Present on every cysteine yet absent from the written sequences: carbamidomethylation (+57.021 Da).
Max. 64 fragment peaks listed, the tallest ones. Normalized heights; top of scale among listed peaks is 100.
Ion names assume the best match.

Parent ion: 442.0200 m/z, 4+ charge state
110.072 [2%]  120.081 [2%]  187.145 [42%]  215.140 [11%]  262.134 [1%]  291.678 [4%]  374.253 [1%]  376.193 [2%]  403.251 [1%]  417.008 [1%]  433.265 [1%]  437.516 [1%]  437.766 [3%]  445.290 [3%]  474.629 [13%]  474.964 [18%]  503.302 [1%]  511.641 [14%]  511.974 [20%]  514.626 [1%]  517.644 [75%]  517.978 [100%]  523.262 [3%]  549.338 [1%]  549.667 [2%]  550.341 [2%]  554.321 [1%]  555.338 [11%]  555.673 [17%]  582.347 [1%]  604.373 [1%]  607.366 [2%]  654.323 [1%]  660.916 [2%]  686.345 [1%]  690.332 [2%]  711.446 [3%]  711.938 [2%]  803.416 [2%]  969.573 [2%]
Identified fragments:
- 517.978: y14+++ iso1
- 517.644: y14+++
- 187.145: a2
- 474.964: y13+++ iso1
- 555.673: y15+++ iso1
- 474.629: y13+++
- 215.140: b2
- 555.338: y15+++
- 291.678: y5++
- 445.290: y4
- 437.766: precursor-H2O++++ iso1
- 711.446: y13++
- 110.072: immonium H
- 660.916: y12++
- 437.516: precursor-H2O++++
- 374.253: y3
- 582.347: y5
- 604.373: y11++
- 403.251: y11+++
Match: TLETLIRLATAHAKAR
Confidence in the match: 90%
PTMs: none
Formula: C77H137N25O22
Calculated monoisotopic mass: 1764.0370 Da
Explained intensity: 83%
Bonds covered: 8 of 15
Source protein: DNA replication licensing factor MCM3 (MCM3, P25205)
Protein positions: 617-632
Species: Homo sapiens
Neutral mass: 1764.051 Da
Residues whose order the peaks leave open: I6-A11, K14-R16

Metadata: Origin (species): Homo sapiens. The proteins had been digested by trypsin. Precursors were fragmented using HCD.